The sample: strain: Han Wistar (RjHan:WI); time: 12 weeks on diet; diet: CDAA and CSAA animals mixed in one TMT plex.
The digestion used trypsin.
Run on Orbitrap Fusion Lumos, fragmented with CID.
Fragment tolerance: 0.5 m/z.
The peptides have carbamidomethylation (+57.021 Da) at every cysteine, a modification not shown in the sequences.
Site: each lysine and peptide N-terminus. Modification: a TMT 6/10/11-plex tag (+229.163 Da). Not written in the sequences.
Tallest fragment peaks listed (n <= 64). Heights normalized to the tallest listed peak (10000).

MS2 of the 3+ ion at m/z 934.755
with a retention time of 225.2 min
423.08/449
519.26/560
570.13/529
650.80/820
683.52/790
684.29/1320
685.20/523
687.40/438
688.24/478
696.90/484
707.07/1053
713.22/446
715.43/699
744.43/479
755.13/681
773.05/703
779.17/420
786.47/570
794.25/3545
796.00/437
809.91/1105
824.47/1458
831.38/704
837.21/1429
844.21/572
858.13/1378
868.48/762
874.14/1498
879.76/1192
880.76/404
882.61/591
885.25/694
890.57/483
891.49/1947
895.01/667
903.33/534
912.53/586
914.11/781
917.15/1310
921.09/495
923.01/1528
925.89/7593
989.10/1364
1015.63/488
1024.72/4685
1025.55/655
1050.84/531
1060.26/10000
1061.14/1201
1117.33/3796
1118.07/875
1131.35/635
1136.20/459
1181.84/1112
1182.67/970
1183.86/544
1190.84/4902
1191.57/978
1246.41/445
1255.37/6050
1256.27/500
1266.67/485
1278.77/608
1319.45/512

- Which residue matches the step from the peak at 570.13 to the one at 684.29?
  Taking the difference yields 114.16, in agreement with asparagine (N), residue mass 114.04.

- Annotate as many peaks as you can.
  y3 = 423.08 | y4 = 570.13 | y5 = 684.29 | b9^2 = 650.80 | b10^2 = 715.43 | b11^2 = 773.05 | b13^2 = 858.13 | b15^2 = 989.10 | b16^2 = 1024.72 | b17^2 = 1060.26 | b18^2 = 1117.33 | b19^2 = 1190.84 | b20^2 = 1255.37 | y5 isotope = 685.20

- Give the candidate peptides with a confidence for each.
  FTLDCTHPVEDGIM[Oxidation]DAANFEQF
Probability: 99%

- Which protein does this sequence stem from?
  Large ribosomal subunit protein eL22 (Rpl22, P47198), residues 21 to 42.